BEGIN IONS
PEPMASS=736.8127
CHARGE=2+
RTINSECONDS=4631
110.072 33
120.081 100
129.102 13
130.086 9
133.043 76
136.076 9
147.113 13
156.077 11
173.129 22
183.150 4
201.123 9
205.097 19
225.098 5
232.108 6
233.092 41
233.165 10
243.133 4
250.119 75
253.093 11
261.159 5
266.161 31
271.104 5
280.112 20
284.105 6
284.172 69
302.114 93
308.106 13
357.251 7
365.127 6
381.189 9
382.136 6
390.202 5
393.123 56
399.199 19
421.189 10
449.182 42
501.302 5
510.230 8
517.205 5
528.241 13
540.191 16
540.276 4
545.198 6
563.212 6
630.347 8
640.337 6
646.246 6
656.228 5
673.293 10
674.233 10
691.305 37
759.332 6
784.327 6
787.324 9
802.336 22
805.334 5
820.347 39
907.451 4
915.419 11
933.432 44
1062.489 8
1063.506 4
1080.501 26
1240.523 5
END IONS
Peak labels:
147.113	y1+
284.172	y2+
399.199	y3+
528.241	y4+
691.305	y5+
820.347	y6+
933.432	y7+
1080.501	y8+
1240.523	y9+
233.092	b2+
393.123	b3+
540.191	b4+
129.102	y1-H2O+
130.086	y1-NH3+
266.161	y2-H2O+
381.189	y3-H2O+
510.230	y4-H2O+
673.293	y5-H2O+
802.336	y6-H2O+
915.419	y7-H2O+
1062.489	y8-H2O+
205.097	a2+
365.127	a3+
225.098	internal DH-CO
233.165	internal FL-CO
243.133	internal LE
253.093	internal DH
261.159	internal FL
280.112	internal FC[+57.0215]-CO
308.106	internal FC[+57.0215]
382.136	internal EDH
390.202	internal FLE
421.189	internal C[+57.0215]FL
545.198	internal YEDH
110.072	Imm-H
120.081	Imm-F
133.043	Imm-C(cam)
136.076	Imm-Y
Rank 1: [+27.9949]-GFC[+57.0215]FLEYEDHK
Probability: 90%
Molecular formula: C67H89N15O21S | Calculated monoisotopic mass: 1471.6078 Da | Precursor mass error: +2.1 ppm | Explained intensity: 69%

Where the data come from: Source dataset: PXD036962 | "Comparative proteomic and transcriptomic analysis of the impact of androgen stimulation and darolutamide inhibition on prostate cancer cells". Organism: Homo sapiens. Recorded for this sample: strain: VCaP; material: prostate cancer cell line. Proteolysis was carried out with trypsin. Instrument and fragmentation method: Q Exactive Plus, HCD.